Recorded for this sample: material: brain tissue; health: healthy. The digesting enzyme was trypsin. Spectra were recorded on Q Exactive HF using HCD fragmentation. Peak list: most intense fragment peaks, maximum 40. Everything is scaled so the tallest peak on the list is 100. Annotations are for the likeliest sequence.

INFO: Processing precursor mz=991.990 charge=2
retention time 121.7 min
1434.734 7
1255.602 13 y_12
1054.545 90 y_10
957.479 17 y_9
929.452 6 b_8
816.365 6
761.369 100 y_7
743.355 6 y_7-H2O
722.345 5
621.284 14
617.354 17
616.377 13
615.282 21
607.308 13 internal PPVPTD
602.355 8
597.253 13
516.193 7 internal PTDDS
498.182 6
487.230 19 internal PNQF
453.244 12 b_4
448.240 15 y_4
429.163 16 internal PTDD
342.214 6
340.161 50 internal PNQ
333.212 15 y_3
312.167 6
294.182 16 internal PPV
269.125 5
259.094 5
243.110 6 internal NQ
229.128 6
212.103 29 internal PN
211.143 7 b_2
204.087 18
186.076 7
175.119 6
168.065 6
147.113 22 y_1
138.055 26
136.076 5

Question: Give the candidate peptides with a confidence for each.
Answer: IPNQFQSNPPVPTDDSVK 0.99

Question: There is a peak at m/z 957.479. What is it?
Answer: m/z 957.479 corresponds to y_9, i.e. the last 9 residues (PVPTDDSVK), charge 1+.